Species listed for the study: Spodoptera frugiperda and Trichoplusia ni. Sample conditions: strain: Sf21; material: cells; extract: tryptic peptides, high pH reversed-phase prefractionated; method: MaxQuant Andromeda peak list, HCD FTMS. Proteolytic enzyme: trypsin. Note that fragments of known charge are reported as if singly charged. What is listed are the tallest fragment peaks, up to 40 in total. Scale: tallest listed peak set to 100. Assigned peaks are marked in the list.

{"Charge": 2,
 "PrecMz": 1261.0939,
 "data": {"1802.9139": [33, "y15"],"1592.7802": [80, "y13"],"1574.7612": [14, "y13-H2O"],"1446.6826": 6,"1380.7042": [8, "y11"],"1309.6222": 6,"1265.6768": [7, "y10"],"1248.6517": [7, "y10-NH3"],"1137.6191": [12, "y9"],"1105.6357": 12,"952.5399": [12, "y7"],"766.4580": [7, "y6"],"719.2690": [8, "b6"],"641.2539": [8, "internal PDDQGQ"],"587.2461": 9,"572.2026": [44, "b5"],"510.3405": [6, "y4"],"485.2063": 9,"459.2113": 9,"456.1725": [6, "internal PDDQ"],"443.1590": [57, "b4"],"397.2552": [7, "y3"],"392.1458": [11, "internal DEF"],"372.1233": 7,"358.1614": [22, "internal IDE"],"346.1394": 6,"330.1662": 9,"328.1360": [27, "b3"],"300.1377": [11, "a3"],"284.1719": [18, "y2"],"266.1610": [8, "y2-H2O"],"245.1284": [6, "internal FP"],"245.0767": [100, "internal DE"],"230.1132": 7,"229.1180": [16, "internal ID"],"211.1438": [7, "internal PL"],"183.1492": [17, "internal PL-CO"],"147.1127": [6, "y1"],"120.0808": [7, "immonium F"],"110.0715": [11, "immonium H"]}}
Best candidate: C(+39.99)AIDEFPLPDDQGQWQQLLHK (likely)